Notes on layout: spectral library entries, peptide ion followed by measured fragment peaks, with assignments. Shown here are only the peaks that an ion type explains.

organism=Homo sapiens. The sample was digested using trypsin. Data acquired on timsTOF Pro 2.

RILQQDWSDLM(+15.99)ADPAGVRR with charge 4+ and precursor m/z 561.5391
320.198 8 b5 2+
328.203 63 y6 2+
383.283 11 b3
483.338 9 a4
494.752 13 y9 2+
511.327 21 b4
551.303 19 y10 2+
608.799 11 y11 2+
638.375 13 y6-NH3
639.381 57 b5
655.401 55 y6
737.384 21 b6-NH3
754.415 100 b6
1124.546 8 b9-H2O
1303.652 40 y12
Certainty: firm